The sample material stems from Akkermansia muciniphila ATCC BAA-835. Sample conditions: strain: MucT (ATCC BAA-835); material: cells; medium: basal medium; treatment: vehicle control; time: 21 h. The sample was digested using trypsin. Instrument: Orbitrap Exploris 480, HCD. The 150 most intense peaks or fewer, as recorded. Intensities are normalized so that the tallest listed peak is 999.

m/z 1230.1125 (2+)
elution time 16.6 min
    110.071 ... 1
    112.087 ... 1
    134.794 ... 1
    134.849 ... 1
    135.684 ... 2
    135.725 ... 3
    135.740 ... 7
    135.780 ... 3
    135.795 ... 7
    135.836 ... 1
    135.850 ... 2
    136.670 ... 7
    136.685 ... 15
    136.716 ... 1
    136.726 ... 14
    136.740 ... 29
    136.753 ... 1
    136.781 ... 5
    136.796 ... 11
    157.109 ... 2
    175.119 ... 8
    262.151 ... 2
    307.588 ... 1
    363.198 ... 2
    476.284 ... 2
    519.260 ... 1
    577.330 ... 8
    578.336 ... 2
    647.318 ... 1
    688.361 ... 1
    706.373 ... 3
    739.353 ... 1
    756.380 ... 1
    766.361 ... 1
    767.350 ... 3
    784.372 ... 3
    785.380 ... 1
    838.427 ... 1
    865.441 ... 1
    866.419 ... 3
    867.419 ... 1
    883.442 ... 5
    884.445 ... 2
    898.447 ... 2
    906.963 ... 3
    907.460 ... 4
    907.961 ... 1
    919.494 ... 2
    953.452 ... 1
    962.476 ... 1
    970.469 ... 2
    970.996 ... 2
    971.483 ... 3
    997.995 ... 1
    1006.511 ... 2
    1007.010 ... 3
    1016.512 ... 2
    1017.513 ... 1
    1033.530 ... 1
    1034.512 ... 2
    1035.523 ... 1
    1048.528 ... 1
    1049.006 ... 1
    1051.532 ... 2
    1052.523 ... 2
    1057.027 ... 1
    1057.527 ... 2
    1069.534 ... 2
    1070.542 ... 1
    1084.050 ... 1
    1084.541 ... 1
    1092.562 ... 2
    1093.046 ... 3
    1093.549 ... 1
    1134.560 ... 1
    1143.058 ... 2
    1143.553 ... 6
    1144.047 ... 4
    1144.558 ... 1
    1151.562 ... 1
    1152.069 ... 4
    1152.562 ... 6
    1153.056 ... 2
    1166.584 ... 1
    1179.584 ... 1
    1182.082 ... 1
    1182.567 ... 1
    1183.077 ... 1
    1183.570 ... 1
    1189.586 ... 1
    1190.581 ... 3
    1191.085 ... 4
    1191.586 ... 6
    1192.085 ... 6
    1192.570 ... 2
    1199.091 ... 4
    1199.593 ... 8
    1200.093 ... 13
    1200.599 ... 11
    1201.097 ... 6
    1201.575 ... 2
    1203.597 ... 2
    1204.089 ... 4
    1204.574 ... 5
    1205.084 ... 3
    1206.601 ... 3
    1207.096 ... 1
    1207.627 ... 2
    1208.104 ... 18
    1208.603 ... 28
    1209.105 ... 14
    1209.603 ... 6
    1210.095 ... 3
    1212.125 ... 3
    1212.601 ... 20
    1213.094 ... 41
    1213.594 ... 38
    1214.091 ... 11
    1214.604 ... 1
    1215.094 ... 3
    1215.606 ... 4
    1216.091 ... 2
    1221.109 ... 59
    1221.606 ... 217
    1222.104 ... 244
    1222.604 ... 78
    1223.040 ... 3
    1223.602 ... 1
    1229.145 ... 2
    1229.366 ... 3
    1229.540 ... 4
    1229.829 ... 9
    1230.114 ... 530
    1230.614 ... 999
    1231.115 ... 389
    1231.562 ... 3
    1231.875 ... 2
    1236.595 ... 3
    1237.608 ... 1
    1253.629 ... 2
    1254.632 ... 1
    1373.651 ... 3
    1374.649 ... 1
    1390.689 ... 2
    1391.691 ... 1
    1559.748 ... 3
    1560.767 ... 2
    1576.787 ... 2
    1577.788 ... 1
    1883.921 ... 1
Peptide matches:
  QFATAQHVSVHGYNGRETLTSR (prob. 0.90)
PTMs: none
Elemental formula: C105H163N35O34
Precursor error: +0.1 ppm
Protein's organism: Akkermansia muciniphila
Order taken from the database: Q1-A3, G12-Y13, G15-R16
Interpreted peaks:
  110.071 immonium H
  112.087 immonium R-NH3
  157.109 y1-H2O
  175.119 y1
  262.151 y2
  363.198 y3
  476.284 y4
  519.260 b5
  577.330 y5
  578.336 y5 iso1
  647.318 b6
  688.361 y6-H2O
  706.373 y6
  756.380 a7
  766.361 b7-H2O
  767.350 b7-NH3
  784.372 b7
  785.380 b7 iso1
  838.427 y15²⁺
  866.419 b8-NH3
  867.419 b8-NH3 iso1
  883.442 b8
  884.445 b8 iso1
  898.447 y16-NH3²⁺
  906.963 y16²⁺
  907.460 y16²⁺ iso1
  907.961 y16²⁺ iso2
  919.494 y8
  953.452 b9-NH3
  962.476 y17-NH3²⁺
  970.469 b9
  970.996 y17²⁺
  997.995 y18-NH3²⁺
  1006.511 y18²⁺
  1007.010 y18²⁺ iso1
  1016.512 y9-NH3
  1017.513 y9-NH3 iso1
  1033.530 y9
  1051.532 b10-H2O
  1057.027 y19²⁺
  1057.527 y19²⁺ iso1
  1069.534 b10
  1070.542 b10 iso1
  1143.058 b21²⁺
  1143.553 b21²⁺ iso1
  1144.047 b21²⁺ iso2
  1144.558 b21²⁺ iso3
  1179.584 y10-NH3
  1206.601 b11
  1221.109 prec-H2O²⁺
  1221.606 prec-NH3²⁺
  1222.104 prec-NH3²⁺ iso1
  1222.604 prec-NH3²⁺ iso2
  1230.114 prec²⁺
  1230.614 prec²⁺ iso1
  1231.115 prec²⁺ iso2
  1236.595 y11-NH3
  1237.608 y11-NH3 iso1
  1253.629 y11
  1254.632 y11 iso1
  1373.651 y12-NH3
  1374.649 y12-NH3 iso1
  1390.689 y12
  1391.691 y12 iso1
  1559.748 y14-NH3
  1576.787 y14
  1577.788 y14 iso1